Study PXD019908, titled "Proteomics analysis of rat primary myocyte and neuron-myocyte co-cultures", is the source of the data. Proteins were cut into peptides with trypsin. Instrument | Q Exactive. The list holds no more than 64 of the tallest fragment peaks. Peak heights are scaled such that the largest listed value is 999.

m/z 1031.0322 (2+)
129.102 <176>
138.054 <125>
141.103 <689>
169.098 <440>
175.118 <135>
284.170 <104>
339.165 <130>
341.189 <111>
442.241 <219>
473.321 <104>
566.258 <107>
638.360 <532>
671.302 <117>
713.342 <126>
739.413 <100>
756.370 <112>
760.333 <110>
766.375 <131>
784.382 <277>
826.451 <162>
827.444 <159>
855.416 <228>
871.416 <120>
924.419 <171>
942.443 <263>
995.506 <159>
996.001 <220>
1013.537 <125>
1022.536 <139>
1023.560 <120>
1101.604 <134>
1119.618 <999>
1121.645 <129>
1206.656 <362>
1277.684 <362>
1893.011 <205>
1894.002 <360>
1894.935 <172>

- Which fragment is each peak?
    284.17 y2 +HK
  341.19 y3 +G
  442.24 y4 +T
  638.36 y6 +PV
  739.41 y7 +T
  826.45 y8 +S
  1119.62 y11 +PPV
  1206.66 y12 +S
  1277.68 y13 +A
  995.51 y21 2+
  169.10 b2 +AP
  671.30 b8
  784.38 b9 +I
  855.42 b10 +A
  942.44 b11 +S
  129.10 y1-H2O
  1101.60 y11-H2O
  566.26 b7-H2O
  766.38 b9-H2O
  141.10 a2
  1022.54 p-NH3 2+
  339.17 int PPGS
  996.00 y21 2+ 13C

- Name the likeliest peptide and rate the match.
  - APPGSSSSIASPPVSTPVTGHK - 99%